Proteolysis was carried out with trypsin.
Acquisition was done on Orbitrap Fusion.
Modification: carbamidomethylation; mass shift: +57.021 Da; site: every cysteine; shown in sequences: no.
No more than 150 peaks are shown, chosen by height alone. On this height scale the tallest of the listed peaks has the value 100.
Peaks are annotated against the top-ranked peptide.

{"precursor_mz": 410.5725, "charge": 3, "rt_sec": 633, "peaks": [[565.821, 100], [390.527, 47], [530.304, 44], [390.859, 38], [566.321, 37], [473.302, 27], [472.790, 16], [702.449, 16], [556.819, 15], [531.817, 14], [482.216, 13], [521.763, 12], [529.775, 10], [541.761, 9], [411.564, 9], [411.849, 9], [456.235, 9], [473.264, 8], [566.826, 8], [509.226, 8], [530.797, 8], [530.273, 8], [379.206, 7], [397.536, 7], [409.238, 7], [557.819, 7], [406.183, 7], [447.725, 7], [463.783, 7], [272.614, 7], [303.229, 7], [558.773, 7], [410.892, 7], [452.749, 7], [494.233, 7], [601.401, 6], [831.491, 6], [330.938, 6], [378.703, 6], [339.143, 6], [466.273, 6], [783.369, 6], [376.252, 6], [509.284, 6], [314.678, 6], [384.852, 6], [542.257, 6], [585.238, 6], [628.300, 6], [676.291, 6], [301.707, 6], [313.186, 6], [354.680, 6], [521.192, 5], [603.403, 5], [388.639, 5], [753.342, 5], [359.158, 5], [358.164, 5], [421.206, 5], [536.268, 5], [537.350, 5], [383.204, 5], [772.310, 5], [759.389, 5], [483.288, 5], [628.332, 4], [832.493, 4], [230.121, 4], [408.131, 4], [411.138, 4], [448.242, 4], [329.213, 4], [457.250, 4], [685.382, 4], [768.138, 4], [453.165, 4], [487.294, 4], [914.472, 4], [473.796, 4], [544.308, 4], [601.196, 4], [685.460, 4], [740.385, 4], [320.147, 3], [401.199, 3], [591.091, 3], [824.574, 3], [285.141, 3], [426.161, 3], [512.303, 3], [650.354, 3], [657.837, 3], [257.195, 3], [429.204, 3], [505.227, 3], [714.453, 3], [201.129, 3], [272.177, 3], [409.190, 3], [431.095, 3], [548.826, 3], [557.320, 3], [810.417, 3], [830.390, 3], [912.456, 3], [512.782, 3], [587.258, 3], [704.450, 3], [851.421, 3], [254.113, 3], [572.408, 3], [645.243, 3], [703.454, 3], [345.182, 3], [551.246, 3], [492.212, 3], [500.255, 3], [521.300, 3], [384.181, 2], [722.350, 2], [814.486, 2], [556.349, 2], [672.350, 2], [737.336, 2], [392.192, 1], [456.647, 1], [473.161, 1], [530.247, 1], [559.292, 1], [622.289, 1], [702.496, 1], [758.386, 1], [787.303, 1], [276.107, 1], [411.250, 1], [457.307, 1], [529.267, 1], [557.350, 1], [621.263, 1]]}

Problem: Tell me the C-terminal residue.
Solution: It is lysine (K).

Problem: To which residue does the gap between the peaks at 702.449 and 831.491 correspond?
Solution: Delta = 129.042; match: glutamate (E) (residue mass 129.043).

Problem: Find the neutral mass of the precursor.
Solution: 1228.696 Da, i.e. (m/z − 1.00728) × 3.

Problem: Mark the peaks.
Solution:
565.821 y10 2+
530.304 y9 2+
566.321 y10 2+ isotope
473.302 y4
472.790 y8 2+
702.449 y6
556.819 y10-H2O 2+
566.826 y10 2+ 2nd isotope
379.206 b7 2+
463.783 y8-H2O 2+
601.401 y5
831.491 y7
376.252 y3
832.493 y7 isotope
740.385 b7-NH3
257.195 y2-H2O
557.320 y10-H2O 2+ isotope
703.454 y6 isotope
521.300 y9-H2O 2+

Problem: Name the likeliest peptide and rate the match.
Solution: VADLETKPTKK, 99%

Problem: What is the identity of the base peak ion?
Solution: m/z: 565.821 | Ion: y10 2+ | Description: the last 10 residues (ADLETKPTKK), charge 2+

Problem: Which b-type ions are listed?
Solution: b7.

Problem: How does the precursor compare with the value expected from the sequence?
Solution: Calculated m/z 410.5748 implies an error of -5.7 ppm.